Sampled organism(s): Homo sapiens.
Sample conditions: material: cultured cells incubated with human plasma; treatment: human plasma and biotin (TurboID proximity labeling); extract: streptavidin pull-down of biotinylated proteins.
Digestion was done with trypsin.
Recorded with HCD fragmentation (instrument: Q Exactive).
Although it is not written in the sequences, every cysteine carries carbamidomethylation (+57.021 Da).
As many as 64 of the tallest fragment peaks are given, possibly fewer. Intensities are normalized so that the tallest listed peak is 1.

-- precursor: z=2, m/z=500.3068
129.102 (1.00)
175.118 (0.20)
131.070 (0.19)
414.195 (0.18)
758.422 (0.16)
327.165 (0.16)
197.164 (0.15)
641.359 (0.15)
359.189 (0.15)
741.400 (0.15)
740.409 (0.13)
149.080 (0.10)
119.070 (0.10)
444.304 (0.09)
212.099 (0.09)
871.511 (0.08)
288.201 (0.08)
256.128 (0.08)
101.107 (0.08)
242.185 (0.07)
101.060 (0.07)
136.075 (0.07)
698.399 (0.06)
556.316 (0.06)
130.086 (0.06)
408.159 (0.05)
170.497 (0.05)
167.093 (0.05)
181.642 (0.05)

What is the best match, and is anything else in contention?
KIAAGDRLR (99%)

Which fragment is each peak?
y1: 175.118
y2: 288.201
y3: 444.304
y7: 758.422
y8: 871.511
b2: 242.185
b6: 556.316
y7-H2O: 740.409
y7-NH3: 741.400
a1: 101.107